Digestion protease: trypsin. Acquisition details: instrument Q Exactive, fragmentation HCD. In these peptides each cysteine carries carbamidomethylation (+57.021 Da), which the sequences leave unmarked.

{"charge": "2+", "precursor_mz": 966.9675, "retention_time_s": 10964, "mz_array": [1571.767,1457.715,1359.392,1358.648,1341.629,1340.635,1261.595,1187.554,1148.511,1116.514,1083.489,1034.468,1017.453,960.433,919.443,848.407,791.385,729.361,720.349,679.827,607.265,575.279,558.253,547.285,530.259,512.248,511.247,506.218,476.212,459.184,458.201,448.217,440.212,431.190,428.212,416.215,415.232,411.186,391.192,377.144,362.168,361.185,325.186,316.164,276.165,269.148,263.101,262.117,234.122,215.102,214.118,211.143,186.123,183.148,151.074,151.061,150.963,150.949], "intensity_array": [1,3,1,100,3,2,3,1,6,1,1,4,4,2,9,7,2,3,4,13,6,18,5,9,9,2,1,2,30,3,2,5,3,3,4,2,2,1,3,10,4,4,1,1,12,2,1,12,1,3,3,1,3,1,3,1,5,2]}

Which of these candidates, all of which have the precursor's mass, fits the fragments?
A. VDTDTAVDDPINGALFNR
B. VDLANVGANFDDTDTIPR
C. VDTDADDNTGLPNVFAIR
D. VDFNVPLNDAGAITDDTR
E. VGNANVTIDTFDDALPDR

Best fit: D
Matched b and y ion counts: 1 for A, 2 for B, 1 for C, 20 for D and 0 for E.

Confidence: 99%
Ion assignments: 1358.648 (y13), 476.212 (b4), 575.279 (b5), 679.827 (y13++), 276.165 (y2), 262.117 (int FN), 377.144 (int DFN), 547.285 (a5), 919.443 (y9), 848.407 (y8), 607.265 (y5), 1148.511 (y11), 448.217 (a4), 558.253 (b5-NH3), 1034.468 (y10), 361.185 (int FNV), 720.349 (y6), 362.168 (b3), 1341.629 (y13-NH3), 391.192 (y3), 1261.595 (y12), 186.123 (int NV-CO), 214.118 (int NV), 459.184 (b4-NH3), 1457.715 (y14), 729.361 (y14++), 440.212 (int PLND), 215.102 (b2), 458.201 (b4-H2O), 1340.635 (y13-H2O), 791.385 (y7), 506.218 (y4), 234.122 (int FN-CO), 325.186 (int PLN), 183.148 (int PL-CO), 211.143 (int PL), 263.101 (int DF), 1571.767 (y15), 511.247 (int PLNDA)